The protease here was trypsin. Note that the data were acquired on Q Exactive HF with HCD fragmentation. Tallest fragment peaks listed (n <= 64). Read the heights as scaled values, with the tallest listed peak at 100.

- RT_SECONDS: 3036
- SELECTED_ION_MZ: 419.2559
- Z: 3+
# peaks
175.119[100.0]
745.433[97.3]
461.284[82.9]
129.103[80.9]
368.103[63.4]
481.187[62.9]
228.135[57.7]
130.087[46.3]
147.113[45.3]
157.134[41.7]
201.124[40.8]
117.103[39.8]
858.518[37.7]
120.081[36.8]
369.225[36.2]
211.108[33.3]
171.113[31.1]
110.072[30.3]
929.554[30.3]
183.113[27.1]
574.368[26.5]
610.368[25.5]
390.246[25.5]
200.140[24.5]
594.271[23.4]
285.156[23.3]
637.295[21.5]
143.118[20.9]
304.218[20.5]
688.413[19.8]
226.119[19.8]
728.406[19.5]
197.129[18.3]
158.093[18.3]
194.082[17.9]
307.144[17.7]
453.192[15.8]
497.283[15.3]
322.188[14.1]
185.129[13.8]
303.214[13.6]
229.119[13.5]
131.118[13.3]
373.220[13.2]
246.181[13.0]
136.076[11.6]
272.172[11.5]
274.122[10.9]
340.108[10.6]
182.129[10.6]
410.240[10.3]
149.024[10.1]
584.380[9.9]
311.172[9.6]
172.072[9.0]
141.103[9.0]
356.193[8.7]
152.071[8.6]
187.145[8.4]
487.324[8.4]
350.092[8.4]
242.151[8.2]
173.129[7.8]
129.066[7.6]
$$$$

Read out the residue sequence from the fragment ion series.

A precursor at m/z 419.2559 with charge 3+ means a neutral mass of 1254.746 Da.

The y ladder begins at 19.018 (water plus a proton) and is read from the C-terminus:
y1 175.119: +156.101 = R
y2 303.214: +128.095 = K
y3 390.246: +87.032 = S
y4 461.284: +71.038 = A
y5 574.368: +113.084 = L/I
y6 688.413: +114.045 = N
y7 745.433: +57.020 = G
y8 858.518: +113.085 = L/I
y9 929.554: +71.036 = A
MH+ minus the last y ion: 326.20 = residues not identified by this step

These steps get as far as <326.20>ALGNLASKR, leaving the gaps open. L is written for L/I.

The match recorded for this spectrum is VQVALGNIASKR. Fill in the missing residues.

326.20: VQV, 326.195 by calculation
Calculated mass 1254.741 Da; observed 1254.746 Da.

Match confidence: 0.99
Matched peaks: {"y1": 175.119, "y7": 745.433, "y4": 461.284, "b2": 228.135, "y8": 858.518, "b2-NH3": 211.108, "y9": 929.554, "y5": 574.368, "y3": 390.246, "a2": 200.140, "internal LGN": 285.156, "y6": 688.413, "y7-NH3": 728.406, "y1-NH3": 158.093, "y2": 303.214, "y7^2": 373.220, "internal ALGN": 356.193, "internal ALG": 242.151}